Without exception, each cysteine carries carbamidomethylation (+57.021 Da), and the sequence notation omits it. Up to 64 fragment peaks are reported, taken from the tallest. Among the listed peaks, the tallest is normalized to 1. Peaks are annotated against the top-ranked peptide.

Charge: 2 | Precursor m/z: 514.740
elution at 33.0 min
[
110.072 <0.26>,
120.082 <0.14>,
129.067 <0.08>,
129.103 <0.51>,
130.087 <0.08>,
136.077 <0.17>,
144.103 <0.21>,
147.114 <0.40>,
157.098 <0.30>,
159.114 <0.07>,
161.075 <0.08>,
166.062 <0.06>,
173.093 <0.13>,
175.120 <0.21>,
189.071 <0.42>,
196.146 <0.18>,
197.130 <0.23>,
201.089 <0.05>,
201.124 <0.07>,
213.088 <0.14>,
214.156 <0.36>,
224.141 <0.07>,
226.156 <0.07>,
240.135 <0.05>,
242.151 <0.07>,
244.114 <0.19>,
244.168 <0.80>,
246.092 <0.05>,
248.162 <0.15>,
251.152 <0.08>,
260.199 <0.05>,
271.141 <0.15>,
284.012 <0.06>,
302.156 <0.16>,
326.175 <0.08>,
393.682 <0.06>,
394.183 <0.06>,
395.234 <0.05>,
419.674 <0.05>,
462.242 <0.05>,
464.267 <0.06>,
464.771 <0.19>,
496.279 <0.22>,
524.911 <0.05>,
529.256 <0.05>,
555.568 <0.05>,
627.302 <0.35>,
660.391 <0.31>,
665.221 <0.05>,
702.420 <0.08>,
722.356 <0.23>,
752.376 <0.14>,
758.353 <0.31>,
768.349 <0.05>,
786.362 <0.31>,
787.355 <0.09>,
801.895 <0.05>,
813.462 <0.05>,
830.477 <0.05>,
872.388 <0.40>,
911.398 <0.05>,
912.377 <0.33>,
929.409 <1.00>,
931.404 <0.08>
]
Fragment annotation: 120.08 F immonium, 129.10 a2+, 130.09 y1-NH3+, 147.11 y1+, 157.10 b2+, 248.16 y2+, 271.14 b3+, 395.23 y3+, 496.28 y4+, 872.39 y7+, 911.40 y8-H2O+, 912.38 y8-NH3+, 929.41 y8+
Leading candidate: VGNM[+15.9949]DTFTK (confident, 99%)
Modified residues: oxidation on M4
Monoisotopic mass: 1027.4644 Da
Bond coverage: 7 of 8
Organism: Homo sapiens
Observed mass: 1027.465 Da
Stretches of unproven order: M4-D5

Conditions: Derived from Homo sapiens. Enzymatic digestion was performed using trypsin. The spectra were recorded with HCD fragmentation.